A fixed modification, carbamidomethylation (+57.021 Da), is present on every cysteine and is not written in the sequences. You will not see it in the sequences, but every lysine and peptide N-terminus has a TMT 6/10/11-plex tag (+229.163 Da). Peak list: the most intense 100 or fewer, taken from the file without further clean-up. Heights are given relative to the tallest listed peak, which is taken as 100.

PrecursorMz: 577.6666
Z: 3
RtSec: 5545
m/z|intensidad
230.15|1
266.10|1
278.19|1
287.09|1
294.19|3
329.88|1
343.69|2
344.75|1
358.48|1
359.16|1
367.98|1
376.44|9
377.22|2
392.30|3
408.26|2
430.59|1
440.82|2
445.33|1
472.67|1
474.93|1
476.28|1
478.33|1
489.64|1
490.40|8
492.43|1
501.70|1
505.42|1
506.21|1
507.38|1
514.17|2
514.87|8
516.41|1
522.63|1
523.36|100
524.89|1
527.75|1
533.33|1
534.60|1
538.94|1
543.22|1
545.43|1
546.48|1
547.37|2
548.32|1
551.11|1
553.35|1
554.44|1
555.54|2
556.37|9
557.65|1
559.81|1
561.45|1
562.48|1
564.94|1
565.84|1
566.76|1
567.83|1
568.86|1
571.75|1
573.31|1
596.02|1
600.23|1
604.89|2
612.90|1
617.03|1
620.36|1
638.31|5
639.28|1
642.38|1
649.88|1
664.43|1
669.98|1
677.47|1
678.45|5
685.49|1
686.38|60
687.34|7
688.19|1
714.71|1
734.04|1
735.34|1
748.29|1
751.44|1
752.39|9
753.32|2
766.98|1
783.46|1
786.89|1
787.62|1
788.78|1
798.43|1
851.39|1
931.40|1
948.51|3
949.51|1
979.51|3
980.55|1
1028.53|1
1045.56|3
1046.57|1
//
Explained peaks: 523.36 y2 +FK; 638.31 y3 +D; 752.39 y4 +N; 948.51 y6 +PV; 1045.56 y7 +P; 686.38 b4; 343.69 b4++; 392.30 b5++ +P; 440.82 b6++ +P; 979.51 b7 +V; 490.40 b7++; 604.89 b9++ +ND; 556.37 b3-NH3; 376.44 y1 or y4++; 639.28 y3 M+1; 753.32 y4 M+1; 949.51 y6 M+1; 980.55 b7 M+1; 1046.57 y7 M+1
Best hit: QSQIPPVNDFK
Certainty: 0.99
Modifications: only the fixed ones | Molecular formula: C73[13C]8H129N17[15N]2O22 | Calculated monoisotopic mass: 1729.9769 Da | Precursor mass error: +0.6 ppm | Share of listed intensity explained: 76% | Protein match: Sex comb on midleg-like protein 2 (SCML2, Q9UQR0) | Taxon: Homo sapiens

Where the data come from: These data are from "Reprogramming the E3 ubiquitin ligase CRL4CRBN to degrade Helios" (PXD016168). Sample: Homo sapiens. The digest was prepared with trypsin. The mass spectrometer used was Orbitrap Fusion Lumos, with CID as the fragmentation method. Low-resolution MS/MS; allow 0.5 m/z on fragment masses.